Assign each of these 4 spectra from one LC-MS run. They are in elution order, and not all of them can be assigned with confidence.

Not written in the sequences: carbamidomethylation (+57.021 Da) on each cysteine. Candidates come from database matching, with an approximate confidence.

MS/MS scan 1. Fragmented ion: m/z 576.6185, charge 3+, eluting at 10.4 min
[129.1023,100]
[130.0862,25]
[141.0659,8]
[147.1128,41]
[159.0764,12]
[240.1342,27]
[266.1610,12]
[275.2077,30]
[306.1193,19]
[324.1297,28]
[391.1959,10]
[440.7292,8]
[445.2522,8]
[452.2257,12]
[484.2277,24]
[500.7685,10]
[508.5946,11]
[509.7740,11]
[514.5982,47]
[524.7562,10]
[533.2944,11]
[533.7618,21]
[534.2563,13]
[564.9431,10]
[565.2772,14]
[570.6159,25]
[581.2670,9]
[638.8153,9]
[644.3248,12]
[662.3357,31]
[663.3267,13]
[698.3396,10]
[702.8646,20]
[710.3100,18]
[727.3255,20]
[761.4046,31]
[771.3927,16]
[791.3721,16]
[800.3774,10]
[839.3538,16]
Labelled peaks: 129.1023 -> y1-H2O, 130.0862 -> y1-NH3, 147.1128 -> y1, 533.2944 -> y4, 570.6159 -> p-H2O+++, 644.3248 -> y5-H2O, 662.3357 -> y5, 761.4046 -> y6, 791.3721 -> b13++
Best hit: LDDYFIAEVEKEEK (90%)
Monoisotopic mass: 1726.8301 Da
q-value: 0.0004
Source protein: YLP motif-containing protein 1 (Ylpm1, Q9R0I7)
Position in protein: 1111-1124

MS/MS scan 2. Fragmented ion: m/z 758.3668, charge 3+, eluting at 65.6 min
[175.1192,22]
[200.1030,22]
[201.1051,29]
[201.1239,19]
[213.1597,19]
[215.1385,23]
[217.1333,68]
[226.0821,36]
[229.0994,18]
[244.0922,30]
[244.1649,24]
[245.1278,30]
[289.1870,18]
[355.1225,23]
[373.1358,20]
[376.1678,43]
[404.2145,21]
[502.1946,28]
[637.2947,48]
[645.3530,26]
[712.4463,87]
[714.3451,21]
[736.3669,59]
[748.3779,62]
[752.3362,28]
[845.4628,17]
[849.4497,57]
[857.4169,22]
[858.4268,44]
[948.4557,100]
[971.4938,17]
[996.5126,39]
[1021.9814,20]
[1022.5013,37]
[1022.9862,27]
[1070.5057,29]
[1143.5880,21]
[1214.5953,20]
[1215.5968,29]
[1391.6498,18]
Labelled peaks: 201.1051 -> a2, 201.1239 -> y2-NH3, 229.0994 -> b2, 289.1870 -> y3, 376.1678 -> b3, 404.2145 -> y4, 645.3530 -> y6, 845.4628 -> y8, 1022.9862 -> y19++, 1391.6498 -> y14
Best hit: MPFRVNHGASSEDSLLQDAAK (40%)

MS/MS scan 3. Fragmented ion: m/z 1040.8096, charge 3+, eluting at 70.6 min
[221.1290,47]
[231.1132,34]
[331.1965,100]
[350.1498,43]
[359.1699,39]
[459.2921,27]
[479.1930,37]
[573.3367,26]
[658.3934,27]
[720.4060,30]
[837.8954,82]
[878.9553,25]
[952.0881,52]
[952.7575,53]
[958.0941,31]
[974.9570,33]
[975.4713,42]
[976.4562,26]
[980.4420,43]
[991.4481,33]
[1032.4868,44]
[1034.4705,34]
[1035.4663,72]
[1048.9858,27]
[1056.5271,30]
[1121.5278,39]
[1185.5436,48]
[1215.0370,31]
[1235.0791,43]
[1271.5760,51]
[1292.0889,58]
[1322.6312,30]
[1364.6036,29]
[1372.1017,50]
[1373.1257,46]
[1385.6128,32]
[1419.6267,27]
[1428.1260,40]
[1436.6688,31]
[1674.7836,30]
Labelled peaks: 221.1290 -> a2, 231.1132 -> b2-H2O, 331.1965 -> y3, 359.1699 -> b3-H2O, 459.2921 -> y4, 573.3367 -> y5, 720.4060 -> y6, 974.9570 -> y18++, 991.4481 -> y26+++, 1034.4705 -> p-H2O+++, 1185.5436 -> y21++, 1235.0791 -> y22++, 1292.0889 -> y23++, 1322.6312 -> y13, 1372.1017 -> y24++, 1436.6688 -> y14
Best hit: FTQCNVEEYHDFLNSGGGACLFNKPSK via the M+1 peak (90%)
Monoisotopic mass: 3118.3913 Da
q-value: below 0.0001
Source protein: Disintegrin and metalloproteinase domain-containing protein 22 (Adam22, Q9R1V6)
Position in protein: 412-438

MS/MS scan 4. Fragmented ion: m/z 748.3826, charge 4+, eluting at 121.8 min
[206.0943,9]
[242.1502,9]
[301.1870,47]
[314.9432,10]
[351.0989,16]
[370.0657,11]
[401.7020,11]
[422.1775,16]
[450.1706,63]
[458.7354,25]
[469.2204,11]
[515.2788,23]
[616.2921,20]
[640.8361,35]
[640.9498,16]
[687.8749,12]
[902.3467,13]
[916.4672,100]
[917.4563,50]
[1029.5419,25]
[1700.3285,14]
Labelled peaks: 242.1502 -> int LGA, 301.1870 -> y3, 458.7354 -> y8++, 515.2788 -> y9++, 916.4672 -> y8, 1029.5419 -> y9
Best hit: GGHVNLTMLGAMQVSKYGDLANWMIPGK via the M+2 peak (50%) or GGHVN(deam)LTMLGAMQVSKYGDLANWMIPGK via the M+1 peak (5%)
The 1 Da shift has two readings: isotope or deamidation.

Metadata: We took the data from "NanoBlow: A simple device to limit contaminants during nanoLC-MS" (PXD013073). This sample is of Mus musculus origin. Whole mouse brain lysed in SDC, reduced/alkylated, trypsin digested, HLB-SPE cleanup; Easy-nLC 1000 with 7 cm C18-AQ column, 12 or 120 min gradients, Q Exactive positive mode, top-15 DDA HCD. Conditions of this sample: material: brain tryptic digest; dose: 100 ng peptide injected. Proteolytic enzyme: trypsin. Precursors were fragmented using HCD; instrument: Q Exactive.